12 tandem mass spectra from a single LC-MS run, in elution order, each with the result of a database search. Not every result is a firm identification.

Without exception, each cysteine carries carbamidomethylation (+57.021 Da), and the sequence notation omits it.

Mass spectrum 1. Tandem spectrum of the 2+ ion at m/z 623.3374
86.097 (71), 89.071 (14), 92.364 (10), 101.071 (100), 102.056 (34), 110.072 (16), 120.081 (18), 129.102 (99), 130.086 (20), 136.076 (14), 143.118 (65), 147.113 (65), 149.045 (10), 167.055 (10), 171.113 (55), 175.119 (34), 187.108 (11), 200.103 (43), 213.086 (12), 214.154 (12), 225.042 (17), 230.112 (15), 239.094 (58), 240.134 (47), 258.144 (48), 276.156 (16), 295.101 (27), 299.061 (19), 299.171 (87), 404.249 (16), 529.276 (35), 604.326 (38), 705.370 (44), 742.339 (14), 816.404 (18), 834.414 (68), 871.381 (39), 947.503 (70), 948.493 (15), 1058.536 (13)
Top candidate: VAQIETAEKEK
Assignment confidence: confident, 99%
Chemical formula: C53H92N14O20
Residues the ladder does not order: V1-A2, A7-E8
Ion assignments: 101.071 is immonium Q; 129.102 is y1-H2O; 299.171 is b3; 86.097 is immonium L/I; 947.503 is y8; 834.414 is y7; 143.118 is a2; 147.113 is y1; 171.113 is b2; 258.144 is y2-H2O; 705.370 is y6; 200.103 is int AQ; 604.326 is y5; 529.276 is y9-H2O 2+; 102.056 is immonium E; 130.086 is y1-NH3; 816.404 is y7-H2O; 276.156 is y2; 404.249 is y3; 1058.536 is y9-NH3

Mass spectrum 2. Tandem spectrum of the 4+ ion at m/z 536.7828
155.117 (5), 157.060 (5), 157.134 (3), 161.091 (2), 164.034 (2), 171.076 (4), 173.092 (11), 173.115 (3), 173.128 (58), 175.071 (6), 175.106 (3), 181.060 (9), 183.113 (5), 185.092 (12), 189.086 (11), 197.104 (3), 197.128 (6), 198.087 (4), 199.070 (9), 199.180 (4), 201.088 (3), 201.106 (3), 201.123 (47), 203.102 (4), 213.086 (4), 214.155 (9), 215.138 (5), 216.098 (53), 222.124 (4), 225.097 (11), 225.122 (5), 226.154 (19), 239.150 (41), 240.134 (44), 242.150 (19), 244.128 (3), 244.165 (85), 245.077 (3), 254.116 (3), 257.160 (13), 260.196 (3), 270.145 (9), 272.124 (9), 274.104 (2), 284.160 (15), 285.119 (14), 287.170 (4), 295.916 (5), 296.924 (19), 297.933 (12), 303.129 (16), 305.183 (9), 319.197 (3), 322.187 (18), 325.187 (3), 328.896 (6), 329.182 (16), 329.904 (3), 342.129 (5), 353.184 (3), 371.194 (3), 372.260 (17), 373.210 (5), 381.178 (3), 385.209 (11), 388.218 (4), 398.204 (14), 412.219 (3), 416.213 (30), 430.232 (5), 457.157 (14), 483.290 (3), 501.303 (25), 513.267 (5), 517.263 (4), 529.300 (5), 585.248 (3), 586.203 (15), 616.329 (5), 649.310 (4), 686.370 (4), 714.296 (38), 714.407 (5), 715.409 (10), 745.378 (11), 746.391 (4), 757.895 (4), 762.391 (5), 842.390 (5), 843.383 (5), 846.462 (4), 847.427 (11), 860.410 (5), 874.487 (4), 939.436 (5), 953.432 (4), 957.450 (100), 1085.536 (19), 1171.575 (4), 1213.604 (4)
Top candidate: LSSQITTSIQKPDEDEKPK
Assignment confidence: confident, 99%
Chemical formula: C91H154N24O35
Residues the ladder does not order: L1-S2, S3-Q4, T7-I9, Q10-K11, P12-D13, P18-K19
Ion assignments: 957.450 is y8; 244.165 is y2; 173.128 is a2; 216.098 is int SQ; 201.123 is b2; 714.296 is int PDEDEK; 416.213 is b4; 501.303 is y4; 226.154 is y2-H2O; 242.150 is y4-H2O 2+; 372.260 is y3; 303.129 is int SSQ; 329.182 is int SQI; 586.203 is int PDEDE; 398.204 is b4-H2O; 457.157 is int PDED; 285.119 is int SSQ-H2O; 257.160 is int QK; 185.092 is int PD-CO; 189.086 is int TS; 745.378 is y6; 270.145 is b3-H2O; 197.128 is int IT-H2O; 175.071 is int SS; 842.390 is y7-H2O; 939.436 is y8-H2O; 529.300 is b5; 157.060 is int SS-H2O; 616.329 is y5; 430.232 is int SQIT; 183.113 is b2-H2O; 215.138 is int IT; 342.129 is int PDE; 388.218 is a4; 1213.604 is y10; 198.087 is int SQ-H2O; 213.086 is int PD; 757.895 is y13 2+; 171.076 is int TS-H2O; 203.102 is int TT; 245.077 is int DE; 175.106 is int TT-CO; 483.290 is y4-H2O; 161.091 is int TS-CO

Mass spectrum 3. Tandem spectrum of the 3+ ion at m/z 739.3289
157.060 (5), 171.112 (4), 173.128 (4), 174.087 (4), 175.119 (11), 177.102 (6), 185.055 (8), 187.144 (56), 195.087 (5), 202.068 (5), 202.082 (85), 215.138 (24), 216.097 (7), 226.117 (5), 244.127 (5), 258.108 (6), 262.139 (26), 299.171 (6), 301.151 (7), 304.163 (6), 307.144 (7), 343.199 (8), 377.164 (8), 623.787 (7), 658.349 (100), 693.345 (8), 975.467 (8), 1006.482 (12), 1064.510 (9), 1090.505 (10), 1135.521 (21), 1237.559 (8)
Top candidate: SNVSGFGSDQFDTTDPKEER
Assignment confidence: probable, 90%
Chemical formula: C92H138N26O38
Residues the ladder does not order: S1-N2, S4-Q10, T13-D15, P16-E18
Ion assignments: 658.349 is y5; 202.082 is b2; 175.119 is y1; 1090.505 is y9; 1237.559 is y10; 975.467 is y8; 185.055 is b2-NH3; 301.151 is b3; 304.163 is y2; 244.127 is int VSG; 226.117 is int VSG-H2O; 174.087 is a2
Likely co-fragmented peptide: TLQETWDKVDDK, charge 2, m/z 739.36; its peaks: 215.138 is b2; 262.139 is y2; 343.199 is b3; 377.164 is y3; 1006.482 is y8; 1135.521 is y9

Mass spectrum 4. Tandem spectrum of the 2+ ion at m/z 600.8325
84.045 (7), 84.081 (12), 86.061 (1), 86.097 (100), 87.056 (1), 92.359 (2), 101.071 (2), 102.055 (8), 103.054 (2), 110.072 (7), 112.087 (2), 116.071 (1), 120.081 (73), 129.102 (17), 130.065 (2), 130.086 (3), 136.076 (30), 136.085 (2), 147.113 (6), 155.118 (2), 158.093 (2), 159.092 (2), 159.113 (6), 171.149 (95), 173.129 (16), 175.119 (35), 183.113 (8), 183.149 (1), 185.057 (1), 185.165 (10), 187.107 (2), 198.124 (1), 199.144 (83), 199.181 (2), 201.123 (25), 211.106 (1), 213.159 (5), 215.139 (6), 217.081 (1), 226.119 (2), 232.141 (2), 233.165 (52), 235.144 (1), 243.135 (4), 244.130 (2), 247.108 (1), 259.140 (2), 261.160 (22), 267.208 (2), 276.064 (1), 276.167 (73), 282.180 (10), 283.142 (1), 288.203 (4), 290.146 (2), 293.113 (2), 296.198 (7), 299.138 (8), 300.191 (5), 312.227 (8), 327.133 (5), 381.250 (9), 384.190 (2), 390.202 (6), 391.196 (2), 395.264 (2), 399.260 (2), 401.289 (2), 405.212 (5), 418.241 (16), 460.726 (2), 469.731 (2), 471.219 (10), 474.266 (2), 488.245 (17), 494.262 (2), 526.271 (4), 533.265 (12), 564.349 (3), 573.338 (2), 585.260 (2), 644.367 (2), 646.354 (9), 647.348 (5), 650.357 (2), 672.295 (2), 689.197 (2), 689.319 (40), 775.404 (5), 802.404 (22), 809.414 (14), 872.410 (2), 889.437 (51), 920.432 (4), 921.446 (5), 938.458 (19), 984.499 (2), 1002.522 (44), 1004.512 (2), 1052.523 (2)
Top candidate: VVLSLSNPDTR
Assignment confidence: confident, 99%
Chemical formula: C51H89N15O18
Residues the ladder does not order: S6-N7
Ion assignments: 86.097 is immonium L/I; 171.149 is a2; 199.144 is b2; 276.167 is y2; 889.437 is y8; 1002.522 is y9; 689.319 is y6; 175.119 is y1; 201.123 is int LS; 802.404 is y7; 488.245 is y4; 173.129 is int LS-CO; 471.219 is y4-NH3; 185.165 is int VL-CO; 282.180 is int VLS-H2O; 381.250 is b4-H2O; 183.113 is int LS-H2O; 312.227 is b3; 213.159 is int VL; 300.191 is int VLS; 399.260 is b4; 391.196 is y3; 585.260 is y5-NH3; 158.093 is y1-NH3; 672.295 is y6-NH3; 112.087 is immonium R-NH3; 872.410 is y8-NH3; 259.140 is y2-NH3; 87.056 is immonium N; 217.081 is int DT
Likely co-fragmented peptide: FLEYLDKDR, charge 2, m/z 599.81; its peaks: 261.160 is b2; 290.146 is y2; 390.202 is b3; 418.241 is y3; 533.265 is y4; 646.354 is y5; 809.414 is y6; 938.458 is y7

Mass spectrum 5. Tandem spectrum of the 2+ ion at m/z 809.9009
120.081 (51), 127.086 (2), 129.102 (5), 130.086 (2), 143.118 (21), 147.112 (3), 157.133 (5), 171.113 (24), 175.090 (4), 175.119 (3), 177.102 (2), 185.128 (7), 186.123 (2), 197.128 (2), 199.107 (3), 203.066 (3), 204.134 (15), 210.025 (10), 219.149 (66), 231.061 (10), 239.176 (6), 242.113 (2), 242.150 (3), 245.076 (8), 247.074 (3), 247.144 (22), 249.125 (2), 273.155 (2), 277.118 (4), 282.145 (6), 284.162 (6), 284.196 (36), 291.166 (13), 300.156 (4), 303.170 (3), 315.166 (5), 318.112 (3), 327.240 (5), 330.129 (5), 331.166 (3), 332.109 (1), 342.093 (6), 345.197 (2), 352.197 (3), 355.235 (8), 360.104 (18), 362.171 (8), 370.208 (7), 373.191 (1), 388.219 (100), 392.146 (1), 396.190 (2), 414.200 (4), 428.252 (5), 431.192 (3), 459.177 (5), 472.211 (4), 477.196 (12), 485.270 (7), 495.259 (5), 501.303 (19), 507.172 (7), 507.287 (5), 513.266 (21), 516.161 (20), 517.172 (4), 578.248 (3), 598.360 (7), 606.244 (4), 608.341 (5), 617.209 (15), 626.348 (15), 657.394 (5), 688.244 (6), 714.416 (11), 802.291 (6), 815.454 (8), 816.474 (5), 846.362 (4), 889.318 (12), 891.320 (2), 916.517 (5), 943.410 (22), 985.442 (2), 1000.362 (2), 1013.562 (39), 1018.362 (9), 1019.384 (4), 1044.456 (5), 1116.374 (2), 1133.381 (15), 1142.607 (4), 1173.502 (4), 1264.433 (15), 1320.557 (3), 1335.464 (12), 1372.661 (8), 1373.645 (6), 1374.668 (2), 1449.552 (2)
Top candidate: FVDDEPTTGGVIPSGK
Assignment confidence: confident, 99%
Chemical formula: C71H111N17O26
Residues the ladder does not order: F1-V2, G10-V11
Ion assignments: 388.219 is y4; 219.149 is a2; 120.081 is immonium F; 1013.562 is y11; 171.113 is int PT-CO; 247.144 is b2; 513.266 is int PTTGGV; 501.303 is y5; 360.104 is int DDE; 204.134 is y2; 291.166 is y3; 477.196 is b4; 714.416 is y8; 231.061 is int DD; 1372.661 is y14; 245.076 is int DE; 362.171 is b3; 815.454 is y9; 370.208 is y4-H2O; 282.145 is int PTT-H2O; 342.093 is int DDE-H2O; 129.102 is y1-H2O; 507.287 is y11 2+; 315.166 is int TGGV; 657.394 is y7; 330.129 is int VDD; 916.517 is y10; 606.244 is b5; 414.200 is int PTTGG; 1142.607 is y12; 300.156 is int PTT; 199.107 is int PT; 578.248 is a5; 147.112 is y1; 203.066 is int DD-CO; 273.155 is y3-H2O; 186.123 is y2-H2O; 242.113 is int PSG; 130.086 is y1-NH3

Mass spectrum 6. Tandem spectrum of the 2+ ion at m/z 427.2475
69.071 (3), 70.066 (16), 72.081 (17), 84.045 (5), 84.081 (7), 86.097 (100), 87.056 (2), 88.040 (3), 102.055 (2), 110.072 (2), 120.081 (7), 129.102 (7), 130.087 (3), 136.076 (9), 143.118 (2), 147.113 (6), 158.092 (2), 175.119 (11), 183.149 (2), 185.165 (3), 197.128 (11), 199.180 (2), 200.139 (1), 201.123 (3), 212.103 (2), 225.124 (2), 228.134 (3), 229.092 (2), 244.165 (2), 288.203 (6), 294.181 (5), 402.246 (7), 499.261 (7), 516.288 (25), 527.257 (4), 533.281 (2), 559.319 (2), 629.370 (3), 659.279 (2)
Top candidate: (pyro)-QLINNIR
Assignment confidence: confident, 99%
Chemical formula: C37H64N12O11
Residues the ladder does not order: Q1-L2
Ion assignments: 86.097 is immonium L/I; 516.288 is y4; 175.119 is y1; 197.128 is a2; 402.246 is y3; 499.261 is y4-NH3; 288.203 is y2; 84.045 is a1; 629.370 is y5; 228.134 is int IN; 229.092 is int NN; 87.056 is immonium N; 225.124 is b2; 158.092 is y1-NH3; 200.139 is int IN-CO

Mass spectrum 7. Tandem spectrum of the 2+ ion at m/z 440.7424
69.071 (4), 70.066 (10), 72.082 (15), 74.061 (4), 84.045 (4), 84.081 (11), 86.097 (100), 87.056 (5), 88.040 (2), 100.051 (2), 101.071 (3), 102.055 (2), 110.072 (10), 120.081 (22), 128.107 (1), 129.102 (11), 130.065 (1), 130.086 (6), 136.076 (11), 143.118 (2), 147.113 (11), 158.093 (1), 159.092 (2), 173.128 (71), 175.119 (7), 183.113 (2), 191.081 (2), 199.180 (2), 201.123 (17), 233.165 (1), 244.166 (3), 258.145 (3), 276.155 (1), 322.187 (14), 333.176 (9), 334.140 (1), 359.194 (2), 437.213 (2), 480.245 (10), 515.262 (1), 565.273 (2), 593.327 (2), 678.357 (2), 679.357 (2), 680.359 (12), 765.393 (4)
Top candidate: SLSLFGEK
Assignment confidence: confident, 99%
Chemical formula: C40H65N9O13
Residues the ladder does not order: S1-L2
Ion assignments: 86.097 is immonium L/I; 173.128 is a2; 120.081 is immonium F; 201.123 is b2; 680.359 is y6; 147.113 is y1; 84.081 is immonium K-NH3; 129.102 is y1-H2O; 480.245 is y4; 333.176 is y3; 130.086 is y1-NH3; 84.045 is immonium E-H2O; 258.145 is y2-H2O; 593.327 is y5; 102.055 is immonium E; 183.113 is b2-H2O; 276.155 is y2; 334.140 is int FGE

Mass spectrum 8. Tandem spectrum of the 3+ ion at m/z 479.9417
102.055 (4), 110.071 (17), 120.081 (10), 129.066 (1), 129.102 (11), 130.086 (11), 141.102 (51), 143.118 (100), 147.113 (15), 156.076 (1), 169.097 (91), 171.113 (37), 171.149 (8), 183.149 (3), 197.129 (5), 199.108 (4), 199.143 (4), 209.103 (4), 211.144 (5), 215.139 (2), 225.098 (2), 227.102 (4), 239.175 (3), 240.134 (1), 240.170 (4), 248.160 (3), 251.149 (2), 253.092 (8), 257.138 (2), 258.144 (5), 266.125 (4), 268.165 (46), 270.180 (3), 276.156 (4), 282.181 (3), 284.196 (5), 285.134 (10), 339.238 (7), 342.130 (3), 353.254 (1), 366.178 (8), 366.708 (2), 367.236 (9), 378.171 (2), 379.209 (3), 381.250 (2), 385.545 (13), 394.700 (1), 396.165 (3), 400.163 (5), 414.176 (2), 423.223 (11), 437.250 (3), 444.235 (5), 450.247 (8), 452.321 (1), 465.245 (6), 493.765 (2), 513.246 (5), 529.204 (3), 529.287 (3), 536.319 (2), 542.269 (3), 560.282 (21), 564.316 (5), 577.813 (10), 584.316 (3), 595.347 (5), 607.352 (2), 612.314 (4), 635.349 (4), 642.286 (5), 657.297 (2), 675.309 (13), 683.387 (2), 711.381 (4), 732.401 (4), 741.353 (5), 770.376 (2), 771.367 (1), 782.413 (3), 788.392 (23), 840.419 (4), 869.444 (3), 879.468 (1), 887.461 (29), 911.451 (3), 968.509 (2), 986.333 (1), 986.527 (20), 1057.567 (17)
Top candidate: GIIPAVVLDHFEK
Assignment confidence: confident, 99%
Chemical formula: C68H108N16O18
Residues the ladder does not order: G1-I2
Ion assignments: 143.118 is a2; 169.097 is int PA; 141.102 is int PA-CO; 268.165 is int PAV; 171.113 is b2; 887.461 is y7; 788.392 is y6; 560.282 is y4; 986.527 is y8; 1057.567 is y9; 110.071 is immonium H; 147.113 is y1; 675.309 is y5; 385.545 is y10 3+; 423.223 is y3; 129.102 is y1-H2O; 130.086 is y1-NH3; 577.813 is y10 2+; 120.081 is immonium F; 285.134 is int HF; 367.236 is int PAVV; 366.178 is int LDH; 253.092 is int DH; 171.149 is int VV-CO; 465.245 is int VLDH; 400.163 is int DHF; 513.246 is int LDHF; 258.144 is y2-H2O; 211.144 is int IP; 444.235 is y7 2+; 595.347 is int PAVVLD; 284.196 is b3; 276.156 is y2; 102.055 is immonium E; 199.143 is int VV; 270.180 is int AVV; 183.149 is int IP-CO; 282.181 is int IPA; 869.444 is y7-H2O; 542.269 is y4-H2O; 529.287 is y9 2+; 529.204 is int DHFE; 396.165 is int HFE-H2O; 657.297 is y5-H2O; 225.098 is int DH-CO; 414.176 is int HFE; 381.250 is b4; 257.138 is int HF-CO; 493.765 is y8 2+; 770.376 is y6-H2O; 771.367 is y6-NH3; 353.254 is a4; 394.700 is y6 2+

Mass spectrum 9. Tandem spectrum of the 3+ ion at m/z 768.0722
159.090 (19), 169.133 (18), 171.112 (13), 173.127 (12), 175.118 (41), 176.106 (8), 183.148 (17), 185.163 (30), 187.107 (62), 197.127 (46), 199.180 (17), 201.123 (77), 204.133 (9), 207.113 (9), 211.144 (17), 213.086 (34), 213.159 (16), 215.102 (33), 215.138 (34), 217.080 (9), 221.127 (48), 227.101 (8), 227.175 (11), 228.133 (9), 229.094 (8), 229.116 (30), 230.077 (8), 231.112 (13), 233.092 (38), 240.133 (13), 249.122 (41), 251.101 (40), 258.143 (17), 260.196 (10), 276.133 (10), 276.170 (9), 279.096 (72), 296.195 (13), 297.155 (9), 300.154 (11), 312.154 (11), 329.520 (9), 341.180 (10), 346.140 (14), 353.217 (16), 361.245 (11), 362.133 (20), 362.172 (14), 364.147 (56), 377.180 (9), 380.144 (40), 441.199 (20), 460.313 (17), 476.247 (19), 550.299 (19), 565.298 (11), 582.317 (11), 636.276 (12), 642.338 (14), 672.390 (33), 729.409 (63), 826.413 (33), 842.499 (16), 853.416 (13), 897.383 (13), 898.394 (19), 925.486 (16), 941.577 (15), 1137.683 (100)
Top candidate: YDTFTFDFKPVVLGPDVTIK
Assignment confidence: confident, 99%
Chemical formula: C111H164N22O31
Residues the ladder does not order: Y1-D2, F4-K9, P10-V11, P15-D16, I19-K20
Ion assignments: 1137.683 is y11; 279.096 is b2; 729.409 is y7; 364.147 is int DTF; 380.144 is b3; 251.101 is a2; 672.390 is y6; 362.133 is b3-H2O; 460.313 is y4; 842.499 is y8; 941.577 is y9; 346.140 is int DTF-H2O; 296.195 is int PVV; 312.154 is int PDV; 361.245 is y3; 260.196 is y2

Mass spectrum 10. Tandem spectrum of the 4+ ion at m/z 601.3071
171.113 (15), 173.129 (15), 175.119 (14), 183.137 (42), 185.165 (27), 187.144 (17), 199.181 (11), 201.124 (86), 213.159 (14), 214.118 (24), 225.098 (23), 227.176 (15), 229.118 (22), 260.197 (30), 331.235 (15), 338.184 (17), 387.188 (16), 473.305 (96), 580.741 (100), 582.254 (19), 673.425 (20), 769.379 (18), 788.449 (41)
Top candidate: SHLHFFEM(ox)DLLDIDSIAAAIK
Assignment confidence: probable, 90%
Chemical formula: C109H168N26O33S
Residues the ladder does not order: S1-H2, H4-F6, E7-D9, L10-I13, S15-I16, I20-K21
Ion assignments: 580.741 is b9 2+; 473.305 is y5; 201.124 is int SI; 788.449 is y8; 260.197 is y2; 214.118 is int AAA; 225.098 is b2; 229.118 is b4-H2O 2+; 673.425 is y7; 769.379 is b6; 338.184 is b3; 387.188 is int DSIA; 331.235 is y3; 173.129 is int SI-CO; 227.176 is int LL; 199.181 is int LL-CO

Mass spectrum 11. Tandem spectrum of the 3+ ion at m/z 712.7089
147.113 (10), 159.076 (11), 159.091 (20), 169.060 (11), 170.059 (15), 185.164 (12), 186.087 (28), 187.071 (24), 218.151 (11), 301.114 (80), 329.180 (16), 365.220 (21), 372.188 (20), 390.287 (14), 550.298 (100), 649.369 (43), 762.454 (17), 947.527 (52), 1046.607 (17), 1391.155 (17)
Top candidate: GENVFVSAASGAVGQLVGQFAK
Assignment confidence: probable, 90%
Chemical formula: C95H150N26O30
Residues the ladder does not order: G1-E2, V4-A12, G14-Q15, G18-Q19
Ion assignments: 550.298 is y5; 301.114 is b3; 947.527 is y9; 649.369 is y6; 186.087 is int GQ; 187.071 is b2; 365.220 is y3; 1046.607 is y10; 762.454 is y7; 329.180 is int VSAA; 159.076 is a2; 218.151 is y2; 169.060 is b2-H2O; 147.113 is y1

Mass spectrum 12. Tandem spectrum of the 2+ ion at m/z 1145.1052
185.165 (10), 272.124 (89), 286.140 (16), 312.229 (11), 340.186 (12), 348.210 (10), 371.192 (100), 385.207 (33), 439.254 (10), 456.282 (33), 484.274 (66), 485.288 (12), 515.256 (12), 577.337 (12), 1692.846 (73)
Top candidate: GDVVILPAFGAAVEEMLTLSEK
Assignment confidence: possible, 60%
Ion assignments: 371.192 is b4; 272.124 is b3; 1692.846 is y16; 484.274 is b5; 456.282 is a5; 312.229 is int VVI

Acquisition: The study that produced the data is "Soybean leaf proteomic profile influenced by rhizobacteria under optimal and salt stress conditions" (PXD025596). The sample was prepared from Glycine max. Conditions of this sample: material: leaf; setting: growth chamber, vermiculite; time: 28 days after planting. Digestion was done with trypsin. For these measurements the instrument was Q Exactive HF.